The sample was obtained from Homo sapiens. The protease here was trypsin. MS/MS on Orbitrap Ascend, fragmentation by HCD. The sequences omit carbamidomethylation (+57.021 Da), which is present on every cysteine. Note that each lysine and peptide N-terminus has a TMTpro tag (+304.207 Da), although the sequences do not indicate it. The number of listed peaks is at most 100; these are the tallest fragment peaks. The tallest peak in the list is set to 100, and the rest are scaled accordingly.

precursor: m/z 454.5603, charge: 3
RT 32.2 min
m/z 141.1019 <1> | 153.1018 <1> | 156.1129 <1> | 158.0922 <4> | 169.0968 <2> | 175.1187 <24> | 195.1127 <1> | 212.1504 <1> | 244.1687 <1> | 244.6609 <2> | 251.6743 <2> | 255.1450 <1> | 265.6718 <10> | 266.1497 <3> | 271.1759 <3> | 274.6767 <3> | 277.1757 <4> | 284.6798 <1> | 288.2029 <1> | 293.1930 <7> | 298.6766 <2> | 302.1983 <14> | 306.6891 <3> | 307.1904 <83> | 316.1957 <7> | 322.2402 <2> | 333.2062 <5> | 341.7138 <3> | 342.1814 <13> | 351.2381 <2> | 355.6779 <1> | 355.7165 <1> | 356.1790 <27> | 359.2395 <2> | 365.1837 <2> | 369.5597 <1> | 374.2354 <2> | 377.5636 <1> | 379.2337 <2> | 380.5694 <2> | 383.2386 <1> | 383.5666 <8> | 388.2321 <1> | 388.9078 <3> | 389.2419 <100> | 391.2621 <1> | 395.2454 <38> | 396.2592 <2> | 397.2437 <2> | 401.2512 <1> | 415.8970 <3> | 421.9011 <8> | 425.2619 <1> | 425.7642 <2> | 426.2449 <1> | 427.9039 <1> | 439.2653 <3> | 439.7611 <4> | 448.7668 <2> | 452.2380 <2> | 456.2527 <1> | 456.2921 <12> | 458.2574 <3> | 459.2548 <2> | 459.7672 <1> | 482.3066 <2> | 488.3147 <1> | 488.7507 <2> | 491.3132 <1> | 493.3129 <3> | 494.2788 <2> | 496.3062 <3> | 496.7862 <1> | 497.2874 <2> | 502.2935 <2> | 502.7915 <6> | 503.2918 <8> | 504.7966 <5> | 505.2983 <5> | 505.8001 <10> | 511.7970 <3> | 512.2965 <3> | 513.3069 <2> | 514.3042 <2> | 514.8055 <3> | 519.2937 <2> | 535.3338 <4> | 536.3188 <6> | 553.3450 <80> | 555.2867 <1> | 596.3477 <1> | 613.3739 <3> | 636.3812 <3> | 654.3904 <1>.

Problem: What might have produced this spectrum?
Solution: S[Phospho]RT[Phospho]PPAIR (secure)

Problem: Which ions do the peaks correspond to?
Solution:
y1	175.1187
y2	288.2029
y3	359.2395
y4	456.2921
y5	553.3450
y5^2	277.1757
y1-NH3	158.0922
y2-NH3	271.1759
y4-NH3	439.2653
y5-NH3	536.3188
y6-H3PO4	636.3812
b2-H3PO4^2	265.6718
b3-H3PO4^2	356.1790
b6-H3PO4^2	488.7507
precursor-H3PO4^3	421.9011
internal-PPA	266.1497
internal-PPAI	379.2337

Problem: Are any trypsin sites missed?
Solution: Cleavage was missed after R2, for a total of 1.